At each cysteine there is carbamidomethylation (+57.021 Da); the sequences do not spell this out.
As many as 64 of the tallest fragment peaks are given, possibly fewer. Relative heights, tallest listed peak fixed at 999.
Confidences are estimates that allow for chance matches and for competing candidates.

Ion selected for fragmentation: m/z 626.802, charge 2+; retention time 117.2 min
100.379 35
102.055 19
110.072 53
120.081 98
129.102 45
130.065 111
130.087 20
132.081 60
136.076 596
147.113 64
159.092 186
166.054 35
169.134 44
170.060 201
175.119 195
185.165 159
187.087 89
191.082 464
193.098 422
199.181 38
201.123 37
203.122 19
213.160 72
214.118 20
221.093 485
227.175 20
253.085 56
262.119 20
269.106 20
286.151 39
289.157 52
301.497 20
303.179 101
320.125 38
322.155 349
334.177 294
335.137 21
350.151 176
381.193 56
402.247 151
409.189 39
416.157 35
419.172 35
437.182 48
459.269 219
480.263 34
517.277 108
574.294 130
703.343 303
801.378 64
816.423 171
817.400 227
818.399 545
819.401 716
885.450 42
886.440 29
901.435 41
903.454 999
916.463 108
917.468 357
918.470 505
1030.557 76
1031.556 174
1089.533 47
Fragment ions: y8 at 903.454 | Y immonium at 136.076 | a2 at 322.155 | y6 at 703.343 | y4 at 459.269 | y1 at 175.119 | W immonium at 159.092 | b2 at 350.151 | y7 at 816.423 | y3 at 402.247 | y5 at 574.294 | b3 at 437.182 | y9 at 1089.533 | y8-H2O at 885.450 | a3 at 409.189 | b3-H2O at 419.172 | E immonium at 102.055
Proposed sequence: YWSLEDGLNR
Confidence: almost certain
Close rivals: n/a
Calculated monoisotopic mass: 1251.5884 Da; Intensity explained: 37%; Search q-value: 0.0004; Taxon: Gallus gallus; Measured neutral mass: 1251.589 Da

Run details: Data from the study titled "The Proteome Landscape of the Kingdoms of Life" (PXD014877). Sample conditions: organism: Gallus gallus; fraction: high-pH fraction 7. Digestion was done with trypsin. Instrument and fragmentation method: Q Exactive, HCD.